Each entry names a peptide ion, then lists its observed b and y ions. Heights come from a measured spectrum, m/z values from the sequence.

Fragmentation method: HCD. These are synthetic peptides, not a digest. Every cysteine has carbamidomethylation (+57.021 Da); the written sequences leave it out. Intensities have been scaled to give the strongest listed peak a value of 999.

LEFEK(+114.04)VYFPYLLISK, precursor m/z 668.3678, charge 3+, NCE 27
m/z: 147.113; relInt: 30; ann: y1
m/z: 234.145; relInt: 70; ann: y2
m/z: 243.134; relInt: 230; ann: b2
m/z: 347.229; relInt: 30; ann: y3
m/z: 390.202; relInt: 50; ann: b3
m/z: 417.260; relInt: 450; ann: y7++
m/z: 460.313; relInt: 60; ann: y4
m/z: 490.794; relInt: 130; ann: y8++
m/z: 512.261; relInt: 30; ann: b7++
m/z: 519.245; relInt: 70; ann: b4
m/z: 573.397; relInt: 70; ann: y5
m/z: 634.322; relInt: 30; ann: b9++
m/z: 736.460; relInt: 100; ann: y6
m/z: 742.929; relInt: 60; ann: y11++
m/z: 761.383; relInt: 40; ann: b5
m/z: 833.513; relInt: 999; ann: y7
m/z: 860.451; relInt: 130; ann: b6
m/z: 880.985; relInt: 80; ann: y13++
m/z: 980.582; relInt: 250; ann: y8
m/z: 1023.515; relInt: 200; ann: b7
m/z: 1143.645; relInt: 170; ann: y9
m/z: 1170.583; relInt: 100; ann: b8
m/z: 1242.713; relInt: 60; ann: y10

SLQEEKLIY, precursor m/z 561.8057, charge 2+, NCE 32
m/z: 182.081; relInt: 999; ann: y1
m/z: 201.123; relInt: 390; ann: b2
m/z: 295.165; relInt: 160; ann: y2
m/z: 329.182; relInt: 150; ann: b3
m/z: 458.225; relInt: 150; ann: b4
m/z: 461.748; relInt: 30; ann: y7++
m/z: 536.344; relInt: 130; ann: y4
m/z: 587.267; relInt: 290; ann: b5
m/z: 665.387; relInt: 90; ann: y5
m/z: 715.362; relInt: 210; ann: b6
m/z: 794.429; relInt: 160; ann: y6
m/z: 828.446; relInt: 969; ann: b7
m/z: 922.488; relInt: 140; ann: y7
m/z: 941.530; relInt: 190; ann: b8

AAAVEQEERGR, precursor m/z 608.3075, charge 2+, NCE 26
m/z: 143.081; relInt: 306; ann: b2
m/z: 175.119; relInt: 377; ann: y1
m/z: 214.119; relInt: 816; ann: b3
m/z: 232.140; relInt: 306; ann: y2
m/z: 313.187; relInt: 347; ann: b4
m/z: 387.696; relInt: 999; ann: y6++
m/z: 388.242; relInt: 764; ann: y3
m/z: 442.230; relInt: 163; ann: b5
m/z: 452.218; relInt: 133; ann: y7++
m/z: 501.752; relInt: 275; ann: y8++
m/z: 517.284; relInt: 408; ann: y4
m/z: 537.270; relInt: 479; ann: y9++
m/z: 570.288; relInt: 133; ann: b6
m/z: 646.327; relInt: 92; ann: y5
m/z: 699.331; relInt: 184; ann: b7
m/z: 774.385; relInt: 133; ann: y6
m/z: 828.373; relInt: 173; ann: b8
m/z: 903.428; relInt: 184; ann: y7
m/z: 984.474; relInt: 133; ann: b9
m/z: 1041.496; relInt: 122; ann: b10